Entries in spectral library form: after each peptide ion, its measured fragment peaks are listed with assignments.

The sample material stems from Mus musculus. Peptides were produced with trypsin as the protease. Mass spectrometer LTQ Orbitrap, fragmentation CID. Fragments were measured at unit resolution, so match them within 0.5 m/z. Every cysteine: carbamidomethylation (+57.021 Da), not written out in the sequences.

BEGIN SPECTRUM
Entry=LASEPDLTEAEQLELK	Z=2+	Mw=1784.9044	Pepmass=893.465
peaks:
383.25(87) b4-H2O
502.40(49) y4
503.48(47)
602.52(62)
630.45(42) y5
635.55(43)
649.72(66)
657.30(79)
680.09(43)
684.37(92) y12-H2O^2+
685.41(46)
693.40(481) y12^2+
694.14(107)
695.56(43)
704.31(42)
726.31(103) b7
740.40(85)
759.38(165) y6
770.45(44)
780.60(101)
793.83(67)
801.41(319) y14^2+
821.41(55)
828.33(46)
830.33(96) y7
844.59(71)
862.78(87)
875.80(55)
876.41(61)
881.52(49)
882.51(64)
884.38(55) p-H2O^2+
885.26(63)
941.48(57) y8-H2O
957.17(53)
959.46(129) y8
960.45(73) y8 isotope
997.55(48)
1009.36(82) b10-H2O
1043.67(60)
1056.53(45)
1060.48(210) y9
1061.50(96) y9 isotope
1062.66(44)
1120.81(71)
1157.43(76)
1173.26(47)
1174.01(78)
1174.68(81)
1266.48(103) b12-H2O
1283.39(54)
1284.57(51) b12
1359.44(53)
1362.82(46)
1367.92(77)
1385.48(999) y12
1386.60(579) y12 isotope
1387.60(53)
1398.48(81)
1399.93(63)
1526.50(60)
1620.97(45)
1622.64(76) b15-NH3
1641.81(43)
END SPECTRUM
Confidence in the match: 99%

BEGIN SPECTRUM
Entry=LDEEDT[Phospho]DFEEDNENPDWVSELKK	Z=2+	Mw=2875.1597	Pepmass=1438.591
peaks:
458.58(26)
562.46(27)
604.41(22) y5
880.37(35)
889.47(101) y7
898.14(42) b7
928.32(100)
929.27(37)
947.30(31) b8-H3PO4
951.42(58)
990.17(21)
1061.45(33)
1089.00(86) y18-H3PO4^2+
1101.32(118) y9
1128.45(29)
1137.55(53)
1146.67(34)
1155.97(38)
1173.87(19)
1186.64(28)
1196.03(49)
1210.32(24)
1215.67(90) y10
1239.61(36)
1275.59(78)
1315.39(92) y21-H2O^2+
1320.19(24) b11-H3PO4
1329.78(18)
1344.62(35) y11
1346.64(31)
1356.45(20)
1361.13(36)
1372.09(224)
1380.29(29)
1380.97(82)
1389.46(999) p-H3PO4^2+
1390.19(19)
1391.43(79)
1405.49(18)
1418.11(54)
1420.30(44)
1458.55(62) y12
1477.96(26)
1504.50(22)
1509.46(34)
1532.38(18) b12
1555.67(22) y13-H2O
1562.71(42)
1571.42(30)
1654.82(23)
1659.90(31)
1661.35(24) b13
1661.95(45)
1677.42(56) b14-H3PO4
1682.49(28)
1751.85(50)
1757.91(24)
1775.30(20)
1813.71(20) y15-H2O
1887.75(56)
1889.66(36) b16-H3PO4
1978.74(117) y16
1987.31(25)
1991.16(53)
END SPECTRUM
Confidence in the match: 99%

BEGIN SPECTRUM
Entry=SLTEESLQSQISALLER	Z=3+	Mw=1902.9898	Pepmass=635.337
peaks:
304.09(206) y2
413.04(75)
417.40(453) y3
508.92(87) y9^2+
530.46(332) y4
542.23(82) b5-H2O
543.28(145)
546.10(84)
552.11(168)
560.07(219)
562.92(82)
571.12(74)
572.37(94)
573.08(111) y10^2+
581.47(72)
591.39(84)
595.11(120)
600.04(244) b11-H2O^2+
601.45(291) y5
608.93(650) b11^2+
613.43(89)
614.32(77)
617.32(137)
621.09(166)
623.44(543)
625.04(80)
629.17(91)
643.14(87)
652.29(125) b12^2+
657.46(83)
669.66(172)
670.74(187)
673.00(129) y12^2+
678.85(417) b13-H2O^2+
687.70(192)
688.37(999) y6
689.46(269) y6 isotope
728.02(69)
735.35(178)
742.32(74) b7-H2O
744.20(680) b14^2+
744.92(170)
756.28(68)
760.27(127) b7
779.08(130)
786.68(73)
791.85(292)
792.59(94)
800.80(484) b15^2+
801.56(538) y7
802.63(113) y7 isotope
803.37(109)
812.97(113)
815.91(289)
822.20(137)
829.99(79)
843.64(160)
851.28(78)
852.39(182) y15^2+
865.46(76) b16^2+
888.39(282) b8
928.42(94)
1016.25(85)
1103.46(165) b10
END SPECTRUM
Confidence in the match: 99%